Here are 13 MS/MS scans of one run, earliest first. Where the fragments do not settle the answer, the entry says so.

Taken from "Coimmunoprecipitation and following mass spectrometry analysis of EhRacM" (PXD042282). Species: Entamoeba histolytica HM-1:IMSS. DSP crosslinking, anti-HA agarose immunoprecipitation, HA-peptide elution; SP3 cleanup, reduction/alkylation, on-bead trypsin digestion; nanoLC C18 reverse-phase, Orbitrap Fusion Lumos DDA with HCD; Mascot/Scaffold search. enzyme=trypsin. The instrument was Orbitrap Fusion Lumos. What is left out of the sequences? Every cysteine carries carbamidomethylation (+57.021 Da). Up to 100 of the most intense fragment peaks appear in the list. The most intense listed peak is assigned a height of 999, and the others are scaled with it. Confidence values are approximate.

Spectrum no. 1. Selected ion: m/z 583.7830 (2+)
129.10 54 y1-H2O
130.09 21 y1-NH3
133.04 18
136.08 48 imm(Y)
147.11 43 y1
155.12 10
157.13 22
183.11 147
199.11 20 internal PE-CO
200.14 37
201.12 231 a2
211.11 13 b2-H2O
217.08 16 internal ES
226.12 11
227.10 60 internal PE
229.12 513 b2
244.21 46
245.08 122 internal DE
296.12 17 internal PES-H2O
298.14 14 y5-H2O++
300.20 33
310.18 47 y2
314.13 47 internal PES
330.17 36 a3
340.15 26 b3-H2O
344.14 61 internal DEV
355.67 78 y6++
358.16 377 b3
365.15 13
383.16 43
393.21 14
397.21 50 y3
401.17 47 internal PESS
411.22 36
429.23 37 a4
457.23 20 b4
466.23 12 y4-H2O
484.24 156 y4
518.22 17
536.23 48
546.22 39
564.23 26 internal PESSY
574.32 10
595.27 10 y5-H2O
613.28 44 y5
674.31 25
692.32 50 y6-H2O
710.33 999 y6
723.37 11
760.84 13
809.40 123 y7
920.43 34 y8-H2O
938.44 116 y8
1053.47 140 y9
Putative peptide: LDEVPESSYK
Match probability: 99%
Formula: C51H79N11O20 | Bond coverage: 9 of 9 | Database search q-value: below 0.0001

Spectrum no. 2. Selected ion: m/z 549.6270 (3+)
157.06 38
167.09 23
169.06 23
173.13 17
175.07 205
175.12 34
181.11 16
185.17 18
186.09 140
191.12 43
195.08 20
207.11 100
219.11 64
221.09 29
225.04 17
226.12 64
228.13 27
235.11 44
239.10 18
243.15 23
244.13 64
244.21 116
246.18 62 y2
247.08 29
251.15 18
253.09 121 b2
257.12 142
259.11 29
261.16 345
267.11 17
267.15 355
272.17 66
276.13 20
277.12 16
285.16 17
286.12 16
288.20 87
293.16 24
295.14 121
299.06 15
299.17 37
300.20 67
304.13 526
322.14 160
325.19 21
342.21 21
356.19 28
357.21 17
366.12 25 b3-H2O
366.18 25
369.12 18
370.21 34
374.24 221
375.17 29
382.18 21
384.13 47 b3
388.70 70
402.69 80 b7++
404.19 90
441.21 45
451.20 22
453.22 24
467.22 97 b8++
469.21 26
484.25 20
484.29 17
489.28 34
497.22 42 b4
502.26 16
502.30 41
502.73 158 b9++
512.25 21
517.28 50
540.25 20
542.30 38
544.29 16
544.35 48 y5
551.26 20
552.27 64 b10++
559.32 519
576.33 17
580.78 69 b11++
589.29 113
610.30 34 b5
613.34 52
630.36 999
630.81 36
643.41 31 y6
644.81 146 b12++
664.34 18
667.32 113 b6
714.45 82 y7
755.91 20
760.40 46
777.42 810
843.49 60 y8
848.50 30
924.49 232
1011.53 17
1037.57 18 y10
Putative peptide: HDMILGHEAVGQIVK
Match probability: 99%
Formula: C72H119N21O21S | Bond coverage: 12 of 14 | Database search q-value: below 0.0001

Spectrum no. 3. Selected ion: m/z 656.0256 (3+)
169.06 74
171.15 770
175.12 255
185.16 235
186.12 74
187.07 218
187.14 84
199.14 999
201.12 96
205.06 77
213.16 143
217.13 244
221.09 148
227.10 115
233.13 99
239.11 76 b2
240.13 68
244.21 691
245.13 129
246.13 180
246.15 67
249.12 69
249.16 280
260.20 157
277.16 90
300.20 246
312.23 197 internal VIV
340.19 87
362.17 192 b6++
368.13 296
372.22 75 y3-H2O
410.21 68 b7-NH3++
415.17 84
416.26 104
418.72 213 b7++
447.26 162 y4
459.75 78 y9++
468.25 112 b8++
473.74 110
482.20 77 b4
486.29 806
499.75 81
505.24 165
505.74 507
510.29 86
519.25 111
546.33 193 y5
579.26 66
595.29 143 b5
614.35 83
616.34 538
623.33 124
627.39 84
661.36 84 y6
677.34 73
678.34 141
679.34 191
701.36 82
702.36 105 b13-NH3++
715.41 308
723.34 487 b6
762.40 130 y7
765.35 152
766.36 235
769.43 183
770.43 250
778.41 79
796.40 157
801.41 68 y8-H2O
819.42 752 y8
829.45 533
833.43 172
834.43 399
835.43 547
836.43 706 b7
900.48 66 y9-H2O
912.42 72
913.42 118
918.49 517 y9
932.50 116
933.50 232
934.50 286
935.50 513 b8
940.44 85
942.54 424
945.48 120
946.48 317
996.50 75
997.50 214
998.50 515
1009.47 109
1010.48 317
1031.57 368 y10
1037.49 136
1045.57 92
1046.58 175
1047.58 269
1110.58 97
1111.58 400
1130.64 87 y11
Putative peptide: THENLQLVIVGTDVGKDK
Match probability: 99%
Formula: C85H144N24O29 | Bond coverage: 12 of 17 | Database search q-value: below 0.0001
Likely co-fragmented peptide: YGM(+15.99)LNVEAGIAR (2+), giving y1 175.12, b2 221.09, y2 246.15, b3 368.13, y4 416.26, y6 616.34, y7 715.41, y8 829.45, y9 942.54

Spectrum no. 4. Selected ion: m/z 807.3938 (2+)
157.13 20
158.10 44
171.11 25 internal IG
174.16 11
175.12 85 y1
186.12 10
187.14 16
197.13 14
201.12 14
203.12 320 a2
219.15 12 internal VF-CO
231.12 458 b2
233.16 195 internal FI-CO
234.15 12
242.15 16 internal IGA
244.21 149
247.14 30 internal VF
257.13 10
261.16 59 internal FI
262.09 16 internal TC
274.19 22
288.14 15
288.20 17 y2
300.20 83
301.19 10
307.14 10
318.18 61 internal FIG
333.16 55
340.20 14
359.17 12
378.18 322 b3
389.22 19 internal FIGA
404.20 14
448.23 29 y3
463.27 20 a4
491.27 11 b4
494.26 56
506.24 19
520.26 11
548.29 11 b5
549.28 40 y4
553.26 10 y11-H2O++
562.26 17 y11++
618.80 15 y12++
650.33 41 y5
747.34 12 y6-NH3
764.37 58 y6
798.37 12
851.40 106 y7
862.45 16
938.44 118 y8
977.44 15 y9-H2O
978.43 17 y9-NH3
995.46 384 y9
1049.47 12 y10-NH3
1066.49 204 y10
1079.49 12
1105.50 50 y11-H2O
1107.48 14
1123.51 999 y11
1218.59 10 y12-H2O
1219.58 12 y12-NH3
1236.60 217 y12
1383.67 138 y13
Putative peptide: MVFIGAGSSNTTCLR
Match probability: 99%
Formula: C67H112N20O22S2 | Bond coverage: 13 of 14 | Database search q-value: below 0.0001

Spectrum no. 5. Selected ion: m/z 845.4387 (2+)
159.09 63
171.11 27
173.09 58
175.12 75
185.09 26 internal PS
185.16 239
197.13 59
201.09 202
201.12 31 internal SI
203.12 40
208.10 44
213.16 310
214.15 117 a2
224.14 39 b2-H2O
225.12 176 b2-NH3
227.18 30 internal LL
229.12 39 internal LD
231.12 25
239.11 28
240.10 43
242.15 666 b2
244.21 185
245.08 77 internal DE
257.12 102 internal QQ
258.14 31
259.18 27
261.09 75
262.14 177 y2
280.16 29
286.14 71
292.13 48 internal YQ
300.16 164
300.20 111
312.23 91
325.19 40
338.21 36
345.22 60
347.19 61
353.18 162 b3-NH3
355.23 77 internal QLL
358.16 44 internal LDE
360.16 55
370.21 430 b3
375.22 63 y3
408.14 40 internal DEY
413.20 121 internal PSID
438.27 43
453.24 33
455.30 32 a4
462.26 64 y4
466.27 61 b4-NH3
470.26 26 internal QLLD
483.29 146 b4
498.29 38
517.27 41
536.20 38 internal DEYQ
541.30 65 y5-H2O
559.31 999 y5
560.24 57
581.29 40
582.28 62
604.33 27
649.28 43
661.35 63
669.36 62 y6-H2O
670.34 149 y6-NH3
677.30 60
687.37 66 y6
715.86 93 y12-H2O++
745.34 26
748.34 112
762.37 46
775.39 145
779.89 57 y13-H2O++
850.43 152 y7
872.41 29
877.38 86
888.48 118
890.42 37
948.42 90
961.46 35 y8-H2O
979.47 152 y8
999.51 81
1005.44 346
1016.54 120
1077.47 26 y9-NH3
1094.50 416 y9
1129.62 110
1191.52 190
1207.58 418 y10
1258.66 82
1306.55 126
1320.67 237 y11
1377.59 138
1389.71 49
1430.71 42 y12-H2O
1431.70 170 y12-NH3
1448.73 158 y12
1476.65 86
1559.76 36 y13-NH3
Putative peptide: LQQLLDEYQPSIDK
Match probability: 99%
Formula: C75H120N18O26 | Bond coverage: 11 of 13 | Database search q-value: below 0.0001
Likely co-fragmented peptide: VIVADWGAEACGDAVR (2+), giving y1 175.12, b2 213.16, b3 312.23, y3 345.22, b5 498.29, y5 517.27, y6 677.30, y7 748.34, y8 877.38, y9 948.42, y10 1005.44, y11 1191.52, y12 1306.55, y13 1377.59, y14 1476.65

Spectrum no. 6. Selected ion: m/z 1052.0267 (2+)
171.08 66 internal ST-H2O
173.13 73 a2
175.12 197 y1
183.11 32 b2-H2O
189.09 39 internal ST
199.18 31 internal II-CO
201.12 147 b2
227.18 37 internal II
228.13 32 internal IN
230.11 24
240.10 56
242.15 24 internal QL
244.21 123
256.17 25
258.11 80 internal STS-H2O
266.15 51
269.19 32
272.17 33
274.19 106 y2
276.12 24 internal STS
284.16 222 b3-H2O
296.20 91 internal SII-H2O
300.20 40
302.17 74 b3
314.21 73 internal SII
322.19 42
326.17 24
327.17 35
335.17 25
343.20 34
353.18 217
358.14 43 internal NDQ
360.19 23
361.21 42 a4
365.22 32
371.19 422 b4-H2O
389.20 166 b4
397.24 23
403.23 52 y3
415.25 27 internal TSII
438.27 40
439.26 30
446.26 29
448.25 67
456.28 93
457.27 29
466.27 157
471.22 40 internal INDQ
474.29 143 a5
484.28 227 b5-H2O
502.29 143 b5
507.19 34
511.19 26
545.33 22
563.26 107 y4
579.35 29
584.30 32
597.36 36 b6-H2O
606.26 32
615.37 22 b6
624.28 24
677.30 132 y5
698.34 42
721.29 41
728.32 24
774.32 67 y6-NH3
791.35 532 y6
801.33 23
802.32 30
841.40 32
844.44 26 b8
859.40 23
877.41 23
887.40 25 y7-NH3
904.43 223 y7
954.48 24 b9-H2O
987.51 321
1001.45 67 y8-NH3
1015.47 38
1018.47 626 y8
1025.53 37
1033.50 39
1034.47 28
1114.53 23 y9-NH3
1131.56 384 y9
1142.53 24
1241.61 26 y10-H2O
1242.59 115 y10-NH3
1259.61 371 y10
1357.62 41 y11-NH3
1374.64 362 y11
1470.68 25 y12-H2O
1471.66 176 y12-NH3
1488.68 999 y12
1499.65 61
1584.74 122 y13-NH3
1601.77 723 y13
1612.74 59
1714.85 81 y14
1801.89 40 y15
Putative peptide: LSTSIINDQLNINNCEVR
Match probability: 99%
Formula: C86H147N27O32S | Bond coverage: 16 of 17 | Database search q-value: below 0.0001

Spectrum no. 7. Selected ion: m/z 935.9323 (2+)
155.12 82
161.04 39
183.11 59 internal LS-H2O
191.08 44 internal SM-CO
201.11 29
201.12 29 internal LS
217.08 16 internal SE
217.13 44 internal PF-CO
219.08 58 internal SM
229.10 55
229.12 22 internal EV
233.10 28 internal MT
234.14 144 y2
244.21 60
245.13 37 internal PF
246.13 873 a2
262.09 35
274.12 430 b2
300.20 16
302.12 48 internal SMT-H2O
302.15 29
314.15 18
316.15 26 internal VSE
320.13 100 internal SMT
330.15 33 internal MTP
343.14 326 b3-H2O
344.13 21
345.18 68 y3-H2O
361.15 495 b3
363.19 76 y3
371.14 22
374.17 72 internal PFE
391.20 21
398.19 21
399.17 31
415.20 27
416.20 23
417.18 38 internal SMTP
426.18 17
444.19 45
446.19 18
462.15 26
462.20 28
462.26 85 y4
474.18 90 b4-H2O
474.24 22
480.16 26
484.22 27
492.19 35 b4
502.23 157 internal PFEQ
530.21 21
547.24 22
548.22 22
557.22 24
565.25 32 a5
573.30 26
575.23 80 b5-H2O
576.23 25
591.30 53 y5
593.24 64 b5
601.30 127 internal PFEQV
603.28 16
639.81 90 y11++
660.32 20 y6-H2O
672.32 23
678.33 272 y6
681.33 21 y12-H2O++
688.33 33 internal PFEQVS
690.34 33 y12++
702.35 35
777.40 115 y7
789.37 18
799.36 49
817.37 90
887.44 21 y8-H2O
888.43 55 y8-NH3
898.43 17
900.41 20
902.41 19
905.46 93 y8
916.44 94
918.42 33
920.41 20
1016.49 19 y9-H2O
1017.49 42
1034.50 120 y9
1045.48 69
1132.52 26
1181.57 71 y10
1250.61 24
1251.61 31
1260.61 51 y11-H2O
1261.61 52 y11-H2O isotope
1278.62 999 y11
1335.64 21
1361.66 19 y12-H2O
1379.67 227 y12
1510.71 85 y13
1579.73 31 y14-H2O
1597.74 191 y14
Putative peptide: CLSMTPFEQVSEVESK
Match probability: 99%
Formula: C79H127N19O29S2 | Bond coverage: 13 of 15 | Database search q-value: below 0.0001

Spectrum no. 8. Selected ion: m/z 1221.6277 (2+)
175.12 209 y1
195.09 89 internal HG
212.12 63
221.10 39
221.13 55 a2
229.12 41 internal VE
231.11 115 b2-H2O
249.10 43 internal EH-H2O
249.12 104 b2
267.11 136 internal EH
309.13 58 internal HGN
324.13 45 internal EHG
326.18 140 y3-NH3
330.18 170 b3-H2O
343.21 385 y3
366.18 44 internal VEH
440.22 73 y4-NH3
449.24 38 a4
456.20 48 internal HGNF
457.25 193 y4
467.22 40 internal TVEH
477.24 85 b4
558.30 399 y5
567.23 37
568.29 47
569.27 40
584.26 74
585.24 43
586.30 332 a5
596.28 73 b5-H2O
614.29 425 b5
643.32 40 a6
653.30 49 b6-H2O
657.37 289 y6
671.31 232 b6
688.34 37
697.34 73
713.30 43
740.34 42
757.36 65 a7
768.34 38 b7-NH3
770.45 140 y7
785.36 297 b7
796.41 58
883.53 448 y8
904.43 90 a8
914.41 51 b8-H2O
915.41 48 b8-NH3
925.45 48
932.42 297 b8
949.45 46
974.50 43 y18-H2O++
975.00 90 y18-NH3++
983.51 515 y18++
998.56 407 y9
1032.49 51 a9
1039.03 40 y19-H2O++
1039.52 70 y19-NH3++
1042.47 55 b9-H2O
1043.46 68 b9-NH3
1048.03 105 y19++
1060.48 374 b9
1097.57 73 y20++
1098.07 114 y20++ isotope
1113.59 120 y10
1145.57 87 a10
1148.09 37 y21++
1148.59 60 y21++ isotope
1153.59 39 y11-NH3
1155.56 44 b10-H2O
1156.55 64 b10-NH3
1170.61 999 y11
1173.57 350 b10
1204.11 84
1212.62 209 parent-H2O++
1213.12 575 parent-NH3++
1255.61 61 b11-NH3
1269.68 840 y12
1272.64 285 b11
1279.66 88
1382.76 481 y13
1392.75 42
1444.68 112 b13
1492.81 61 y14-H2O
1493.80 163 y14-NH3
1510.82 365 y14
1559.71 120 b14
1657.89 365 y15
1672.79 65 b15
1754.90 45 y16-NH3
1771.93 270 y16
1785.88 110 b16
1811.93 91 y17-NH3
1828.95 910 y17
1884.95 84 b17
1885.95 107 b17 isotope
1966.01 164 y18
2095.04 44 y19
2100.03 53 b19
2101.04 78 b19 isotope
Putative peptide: FTVEHGNFQIVGDDLLVTNPAR
Match probability: 99%
Formula: C109H168N30O34 | Bond coverage: 20 of 21 | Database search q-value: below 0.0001

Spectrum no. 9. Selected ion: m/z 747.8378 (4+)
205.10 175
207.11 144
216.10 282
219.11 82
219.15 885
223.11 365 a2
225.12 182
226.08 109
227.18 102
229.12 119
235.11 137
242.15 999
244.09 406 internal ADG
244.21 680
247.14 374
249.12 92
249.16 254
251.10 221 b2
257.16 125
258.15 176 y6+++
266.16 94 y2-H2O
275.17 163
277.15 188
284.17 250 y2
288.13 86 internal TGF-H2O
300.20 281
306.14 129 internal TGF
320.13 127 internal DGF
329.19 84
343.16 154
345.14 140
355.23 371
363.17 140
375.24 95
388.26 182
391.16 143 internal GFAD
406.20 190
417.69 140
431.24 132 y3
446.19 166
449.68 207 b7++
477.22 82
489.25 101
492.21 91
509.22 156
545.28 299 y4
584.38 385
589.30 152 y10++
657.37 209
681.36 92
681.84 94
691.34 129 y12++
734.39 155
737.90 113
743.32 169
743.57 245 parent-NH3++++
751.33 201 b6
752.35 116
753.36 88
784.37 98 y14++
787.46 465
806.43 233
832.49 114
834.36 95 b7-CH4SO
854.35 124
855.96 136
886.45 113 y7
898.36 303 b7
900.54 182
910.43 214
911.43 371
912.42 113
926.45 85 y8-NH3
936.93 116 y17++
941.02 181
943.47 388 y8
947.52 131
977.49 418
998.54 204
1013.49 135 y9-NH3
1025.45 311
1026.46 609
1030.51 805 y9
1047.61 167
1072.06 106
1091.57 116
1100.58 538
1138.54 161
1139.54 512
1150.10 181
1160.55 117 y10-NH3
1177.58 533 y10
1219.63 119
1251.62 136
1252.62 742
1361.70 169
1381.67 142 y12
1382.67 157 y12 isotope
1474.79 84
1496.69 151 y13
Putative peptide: YSDKEQM(+15.99)FATGFADGFFSGNNINFHK
Match probability: 99%
Formula: C135H186N34O42S | Bond coverage: 15 of 25 | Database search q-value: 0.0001
Likely co-fragmented peptide: LQLLDGTFDDSLR (2+), giving b2 242.15, b3 355.23, y3 375.24, y8 910.43, y9 1025.45, y10 1138.54, y11 1251.62

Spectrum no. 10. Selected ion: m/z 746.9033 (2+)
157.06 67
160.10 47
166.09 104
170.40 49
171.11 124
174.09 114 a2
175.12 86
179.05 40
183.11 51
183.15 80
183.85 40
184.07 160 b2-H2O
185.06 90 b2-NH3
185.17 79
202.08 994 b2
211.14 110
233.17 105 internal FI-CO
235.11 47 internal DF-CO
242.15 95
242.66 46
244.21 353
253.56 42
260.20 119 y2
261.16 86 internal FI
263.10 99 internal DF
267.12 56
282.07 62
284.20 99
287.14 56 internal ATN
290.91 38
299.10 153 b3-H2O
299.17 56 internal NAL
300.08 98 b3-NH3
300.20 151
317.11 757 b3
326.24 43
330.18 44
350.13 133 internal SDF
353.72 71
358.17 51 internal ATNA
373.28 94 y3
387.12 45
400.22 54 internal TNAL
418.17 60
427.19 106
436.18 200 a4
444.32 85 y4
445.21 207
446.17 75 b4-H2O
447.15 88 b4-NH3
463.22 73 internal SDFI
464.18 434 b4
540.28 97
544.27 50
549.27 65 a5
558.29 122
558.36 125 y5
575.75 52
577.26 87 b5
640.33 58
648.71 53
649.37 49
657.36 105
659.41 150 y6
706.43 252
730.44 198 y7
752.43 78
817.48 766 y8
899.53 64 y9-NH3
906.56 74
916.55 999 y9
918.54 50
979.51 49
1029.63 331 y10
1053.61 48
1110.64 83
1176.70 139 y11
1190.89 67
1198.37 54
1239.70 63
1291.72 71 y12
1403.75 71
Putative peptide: NSDFIVSATNALIK
Match probability: 99%
Formula: C66H109N17O22 | Bond coverage: 11 of 13 | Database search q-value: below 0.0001

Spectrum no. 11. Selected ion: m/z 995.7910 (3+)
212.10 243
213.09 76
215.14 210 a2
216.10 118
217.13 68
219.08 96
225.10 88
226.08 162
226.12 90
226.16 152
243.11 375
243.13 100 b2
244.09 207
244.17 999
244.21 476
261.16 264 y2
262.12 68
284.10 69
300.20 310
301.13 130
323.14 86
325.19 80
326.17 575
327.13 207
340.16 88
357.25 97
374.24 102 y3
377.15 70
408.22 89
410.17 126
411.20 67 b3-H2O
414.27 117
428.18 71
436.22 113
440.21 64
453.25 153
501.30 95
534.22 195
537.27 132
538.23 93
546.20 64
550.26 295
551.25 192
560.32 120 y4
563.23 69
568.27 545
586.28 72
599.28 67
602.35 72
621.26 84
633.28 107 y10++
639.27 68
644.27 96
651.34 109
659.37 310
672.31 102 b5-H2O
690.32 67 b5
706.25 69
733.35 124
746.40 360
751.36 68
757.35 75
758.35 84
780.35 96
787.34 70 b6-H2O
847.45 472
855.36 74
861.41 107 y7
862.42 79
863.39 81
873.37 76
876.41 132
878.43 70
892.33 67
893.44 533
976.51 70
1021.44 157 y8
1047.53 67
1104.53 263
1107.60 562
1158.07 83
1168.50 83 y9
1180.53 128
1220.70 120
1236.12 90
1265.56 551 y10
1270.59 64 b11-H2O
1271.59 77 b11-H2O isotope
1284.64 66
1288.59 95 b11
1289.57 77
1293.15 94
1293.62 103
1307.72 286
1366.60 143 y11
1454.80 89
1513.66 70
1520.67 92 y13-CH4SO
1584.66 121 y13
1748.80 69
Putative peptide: ELWNFDIQGNAIAM(+15.99)TPFCDGEWLNK
Match probability: 99%
Formula: C134H193N33O41S2 | Bond coverage: 12 of 24 | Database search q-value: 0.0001

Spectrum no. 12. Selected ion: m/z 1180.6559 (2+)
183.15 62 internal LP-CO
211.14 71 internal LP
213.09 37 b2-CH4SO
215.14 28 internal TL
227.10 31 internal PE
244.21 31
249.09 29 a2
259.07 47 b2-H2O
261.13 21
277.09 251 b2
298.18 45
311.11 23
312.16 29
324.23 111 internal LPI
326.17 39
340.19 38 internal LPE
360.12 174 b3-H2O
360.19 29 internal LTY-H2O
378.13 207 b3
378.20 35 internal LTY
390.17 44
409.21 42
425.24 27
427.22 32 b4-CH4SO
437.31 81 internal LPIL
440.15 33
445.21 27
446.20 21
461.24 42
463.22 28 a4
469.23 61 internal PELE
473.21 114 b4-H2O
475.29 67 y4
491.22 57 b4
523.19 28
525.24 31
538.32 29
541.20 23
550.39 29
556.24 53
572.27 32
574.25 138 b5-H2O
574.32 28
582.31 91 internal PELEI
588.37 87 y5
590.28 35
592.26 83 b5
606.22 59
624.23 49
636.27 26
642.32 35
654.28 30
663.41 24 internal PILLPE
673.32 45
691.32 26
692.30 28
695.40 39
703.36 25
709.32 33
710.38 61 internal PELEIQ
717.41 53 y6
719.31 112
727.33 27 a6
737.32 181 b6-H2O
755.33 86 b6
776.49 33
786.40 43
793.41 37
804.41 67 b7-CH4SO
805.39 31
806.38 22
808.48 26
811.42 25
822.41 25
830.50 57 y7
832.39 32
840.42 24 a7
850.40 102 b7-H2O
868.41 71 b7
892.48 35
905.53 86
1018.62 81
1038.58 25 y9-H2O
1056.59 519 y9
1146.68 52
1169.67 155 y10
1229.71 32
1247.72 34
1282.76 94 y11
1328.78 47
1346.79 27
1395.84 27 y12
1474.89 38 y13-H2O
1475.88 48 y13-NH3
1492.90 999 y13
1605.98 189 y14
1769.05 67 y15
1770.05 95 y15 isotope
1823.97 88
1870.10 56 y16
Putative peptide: M(+15.99)ETLTYLPILLPELEIQTVK
Match probability: 99%
Formula: C109H182N22O33S | Bond coverage: 14 of 19 | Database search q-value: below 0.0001

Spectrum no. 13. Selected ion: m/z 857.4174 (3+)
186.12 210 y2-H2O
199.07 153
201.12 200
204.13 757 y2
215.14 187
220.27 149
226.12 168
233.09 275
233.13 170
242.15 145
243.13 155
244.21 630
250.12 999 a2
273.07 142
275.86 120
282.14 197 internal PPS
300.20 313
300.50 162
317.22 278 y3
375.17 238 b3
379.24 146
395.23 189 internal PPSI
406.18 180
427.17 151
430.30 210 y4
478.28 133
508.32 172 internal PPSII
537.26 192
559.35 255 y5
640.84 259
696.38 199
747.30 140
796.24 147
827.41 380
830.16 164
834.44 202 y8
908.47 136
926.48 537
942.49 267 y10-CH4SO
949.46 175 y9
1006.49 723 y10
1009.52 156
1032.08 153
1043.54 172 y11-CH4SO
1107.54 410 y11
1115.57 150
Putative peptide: NYPPSIIGMMVM(+15.99)LTGDGM(+15.99)AEIIGK
Match probability: 40%
Alternatives: NYPPSIIGMM(+15.99)VMLTGDGM(+15.99)AEIIGK, probability 30%; NYPPSIIGM(+15.99)MVMLTGDGM(+15.99)AEIIGK, probability 20%
The site of the modification is ambiguous.